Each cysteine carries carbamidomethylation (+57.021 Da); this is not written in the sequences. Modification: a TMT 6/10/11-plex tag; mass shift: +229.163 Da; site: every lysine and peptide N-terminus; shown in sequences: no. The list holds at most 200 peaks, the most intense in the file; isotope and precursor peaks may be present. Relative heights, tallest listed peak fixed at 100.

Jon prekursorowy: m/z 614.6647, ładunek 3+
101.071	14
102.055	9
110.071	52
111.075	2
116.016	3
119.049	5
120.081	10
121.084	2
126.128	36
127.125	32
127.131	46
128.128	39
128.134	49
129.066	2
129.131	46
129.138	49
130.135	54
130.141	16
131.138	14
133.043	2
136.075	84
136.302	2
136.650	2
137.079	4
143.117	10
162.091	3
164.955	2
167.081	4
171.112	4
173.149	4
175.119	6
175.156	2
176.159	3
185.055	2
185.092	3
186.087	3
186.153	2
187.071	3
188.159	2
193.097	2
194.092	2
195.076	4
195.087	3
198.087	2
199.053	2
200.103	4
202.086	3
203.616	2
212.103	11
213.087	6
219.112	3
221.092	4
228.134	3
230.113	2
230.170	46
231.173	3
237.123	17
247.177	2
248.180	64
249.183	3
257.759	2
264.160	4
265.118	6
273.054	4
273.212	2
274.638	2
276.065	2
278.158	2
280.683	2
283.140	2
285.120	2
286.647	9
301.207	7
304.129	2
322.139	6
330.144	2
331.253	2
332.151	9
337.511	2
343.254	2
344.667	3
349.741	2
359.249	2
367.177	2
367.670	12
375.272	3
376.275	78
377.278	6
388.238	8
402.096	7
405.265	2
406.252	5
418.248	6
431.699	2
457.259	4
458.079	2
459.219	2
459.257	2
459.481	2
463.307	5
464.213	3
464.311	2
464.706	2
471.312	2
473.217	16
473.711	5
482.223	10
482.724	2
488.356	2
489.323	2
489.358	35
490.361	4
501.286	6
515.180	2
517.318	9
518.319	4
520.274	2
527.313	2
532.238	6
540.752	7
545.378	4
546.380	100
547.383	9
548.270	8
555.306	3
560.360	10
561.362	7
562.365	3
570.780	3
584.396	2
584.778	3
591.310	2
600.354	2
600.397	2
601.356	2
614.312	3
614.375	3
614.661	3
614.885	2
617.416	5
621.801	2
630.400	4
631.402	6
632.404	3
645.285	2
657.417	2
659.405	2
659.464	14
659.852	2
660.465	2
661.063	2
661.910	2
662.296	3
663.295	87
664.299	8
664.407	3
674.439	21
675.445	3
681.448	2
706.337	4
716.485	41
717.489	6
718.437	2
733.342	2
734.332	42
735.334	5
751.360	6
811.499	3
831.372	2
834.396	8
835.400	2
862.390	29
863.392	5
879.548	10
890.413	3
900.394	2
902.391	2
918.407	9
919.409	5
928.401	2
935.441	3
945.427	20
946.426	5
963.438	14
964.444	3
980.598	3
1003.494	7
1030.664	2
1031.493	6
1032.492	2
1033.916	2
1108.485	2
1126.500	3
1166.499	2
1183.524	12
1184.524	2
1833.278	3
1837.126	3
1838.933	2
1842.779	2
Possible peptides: {"ASCDAQTYGIGLK": "99%"}
Monoisotopic mass: 1840.9759 Da | Precursor error: -2.0 ppm | Bond coverage: 12 of 12 | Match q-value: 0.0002 | Protein: Electron transfer flavoprotein-ubiquinone oxidoreductase, mitochondrial (Etfdh, Q921G7) | Residues: 263-275 | Precursor neutral mass: 1840.972 Da | Order not shown by the fragments: none
Peaks accounted for:
376.275,y1
489.358,y2
546.380,y3
659.464,y4
716.485,y5
879.548,y6
980.598,y7
301.207,b1
388.238,b2
548.270,b3
663.295,b4
734.332,b5
862.390,b6
963.438,b7
1126.500,b8
1183.524,b9
359.249,y1-17
645.285,b4-18
945.427,b7-18
1108.485,b8-18
1166.499,b9-17
273.212,a1
520.274,a3
706.337,a5
834.396,a6
935.441,a7
614.661,parent^3
143.117,int. GI-28
171.112,int. GI
187.071,int. DA
193.097,int. YG-28
200.103,int. AQ
212.103,int. QT-18
221.092,int. YG
228.134,int. GIG
230.113,int. QT
237.123,int. TY-28
265.118,int. TY
276.065,int. CD
304.129,int. TYG-18
322.139,int. TYG
464.213,int. AQTY
101.071,Q immonium
133.043,C(cam) immonium
136.075,Y immonium
230.170,tag ion
126.128,reporter
127.125,reporter
127.131,reporter
128.128,reporter
128.134,reporter
129.131,reporter
129.138,reporter
130.135,reporter
130.141,reporter
131.138,reporter
137.079,Y immonium isotope
231.173,tag ion isotope
377.278,y1 isotope
490.361,y2 isotope
547.383,y3 isotope
660.465,y4 isotope
664.299,b4 isotope
717.489,y5 isotope
735.334,b5 isotope
835.400,a6 isotope
863.392,b6 isotope
946.426,b7-18 isotope
964.444,b7 isotope
1184.524,b9 isotope

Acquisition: Organism: Mus musculus. Conditions of this sample: material: primary lung fibroblasts; tmt channels: control, hypoosmotic, hyperosmotic, low temperature, high temperature (duplicates) mixed in one run. For digestion, trypsin was used. Note that the data were acquired on Q Exactive with HCD fragmentation.